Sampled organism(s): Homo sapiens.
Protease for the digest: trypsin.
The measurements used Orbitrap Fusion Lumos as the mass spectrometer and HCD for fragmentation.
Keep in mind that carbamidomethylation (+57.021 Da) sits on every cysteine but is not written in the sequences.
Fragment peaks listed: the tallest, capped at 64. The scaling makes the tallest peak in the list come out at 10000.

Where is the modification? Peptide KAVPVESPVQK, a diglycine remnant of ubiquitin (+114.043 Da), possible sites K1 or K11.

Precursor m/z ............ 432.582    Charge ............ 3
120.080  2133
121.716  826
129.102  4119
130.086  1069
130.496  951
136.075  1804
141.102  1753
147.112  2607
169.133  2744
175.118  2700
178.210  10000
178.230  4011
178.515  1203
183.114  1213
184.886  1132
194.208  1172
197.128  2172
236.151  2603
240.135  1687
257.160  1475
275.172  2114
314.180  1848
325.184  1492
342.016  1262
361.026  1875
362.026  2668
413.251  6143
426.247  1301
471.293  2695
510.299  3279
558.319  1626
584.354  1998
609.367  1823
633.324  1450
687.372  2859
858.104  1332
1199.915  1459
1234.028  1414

The modification resides on K1; written in full, K[GG]AVPVESPVQK. Supporting ion data: b3 at 413.251, b4 at 510.299 and y6 at 687.372. Fit: K1, not K11.

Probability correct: 0.99
Annotation:
- 129.102: y1-18
- 130.086: y1-17
- 147.112: y1
- 236.151: y4^2
- 257.160: y2-18
- 275.172: y2
- 314.180: b2
- 325.184: internal-PVQ
- 413.251: b3
- 471.293: y4
- 510.299: b4
- 558.319: y5
- 609.367: b5
- 687.372: y6